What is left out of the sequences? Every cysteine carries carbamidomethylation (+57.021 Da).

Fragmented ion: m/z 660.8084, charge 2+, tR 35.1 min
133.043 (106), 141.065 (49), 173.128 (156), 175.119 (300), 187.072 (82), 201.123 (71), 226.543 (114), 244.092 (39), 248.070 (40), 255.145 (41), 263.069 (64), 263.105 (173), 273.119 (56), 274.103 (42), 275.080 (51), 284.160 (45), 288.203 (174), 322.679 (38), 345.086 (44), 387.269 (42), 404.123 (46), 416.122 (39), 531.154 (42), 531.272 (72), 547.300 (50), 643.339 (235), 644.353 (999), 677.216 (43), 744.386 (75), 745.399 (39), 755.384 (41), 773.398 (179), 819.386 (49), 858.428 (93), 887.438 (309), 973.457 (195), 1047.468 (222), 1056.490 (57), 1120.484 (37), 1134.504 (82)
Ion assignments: y1 +R = 175.119; y2 +I = 288.203; y5 +PEE = 643.339; y6 +T = 744.386; y7 +N = 858.428; y8 +D = 973.457; y9 +M(ox) = 1120.484; b2 +SL = 201.123; y9-CH4SO = 1056.490; b3-CH4SO = 284.160; a2 = 173.128
First choice: SLM(ox)DNTPEEIR (very strong)
Molecular formula: C53H89N15O22S
Calculated monoisotopic mass: 1319.6027 Da
Bond coverage: 7 of 10
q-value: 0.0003
Protein: Ornithine carbamoyltransferase (argF, A0ABX5QQI8)
Residues: 12-22
Measured neutral mass: 1319.602 Da
Residues the ladder does not order: S1-L2, P7-E9

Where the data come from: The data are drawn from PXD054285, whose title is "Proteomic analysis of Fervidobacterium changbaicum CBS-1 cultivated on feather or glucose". The sample was sourced from Fervidobacterium changbaicum. Conditions of this sample: strain: CBS-1; genome: CP026721. Digestion: trypsin. The data come from Orbitrap Exploris 480.